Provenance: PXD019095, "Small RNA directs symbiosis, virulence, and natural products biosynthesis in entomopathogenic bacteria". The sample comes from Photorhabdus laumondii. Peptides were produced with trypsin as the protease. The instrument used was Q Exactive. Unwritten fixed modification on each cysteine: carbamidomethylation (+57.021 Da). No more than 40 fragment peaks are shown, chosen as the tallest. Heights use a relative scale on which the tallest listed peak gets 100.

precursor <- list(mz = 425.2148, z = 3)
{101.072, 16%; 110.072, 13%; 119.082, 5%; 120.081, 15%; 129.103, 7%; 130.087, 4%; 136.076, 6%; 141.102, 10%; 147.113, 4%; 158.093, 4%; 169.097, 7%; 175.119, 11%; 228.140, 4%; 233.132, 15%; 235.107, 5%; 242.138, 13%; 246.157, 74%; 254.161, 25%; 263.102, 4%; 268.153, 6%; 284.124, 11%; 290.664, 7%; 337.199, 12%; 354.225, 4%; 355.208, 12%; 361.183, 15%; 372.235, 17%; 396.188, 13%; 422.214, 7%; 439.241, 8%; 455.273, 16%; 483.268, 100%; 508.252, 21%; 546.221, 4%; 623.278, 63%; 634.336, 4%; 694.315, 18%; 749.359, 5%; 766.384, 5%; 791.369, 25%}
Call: RPTQPADFDAR (high)
PTMs: none
Formula: C54H84N18O18
Monoisotopic mass: 1272.6211 Da
Precursor error: +1.2 ppm
Matched intensity: 86%
Cleavages seen: 9 of 10
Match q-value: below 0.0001
Species: Photorhabdus laumondii
Precursor neutral mass: 1272.623 Da
Residues whose order the peaks leave open: R1-P2
What each peak is:
483.268 b4
246.157 y2
623.278 y5
254.161 b2
791.369 y7
508.252 y4
694.315 y6
455.273 a4
101.072 imm. Q
120.081 imm. F
233.132 b4-H2O++
361.183 y3
396.188 y7++
242.138 b4++
355.208 b3
337.199 b3-H2O
175.119 y1
284.124 PAD internal
141.102 PA-CO internal
169.097 PA internal
290.664 b5++
235.107 DF-CO internal
749.359 b7-NH3
766.384 b7
158.093 y1-NH3
634.336 b6-NH3
546.221 PADFD internal
263.102 DF internal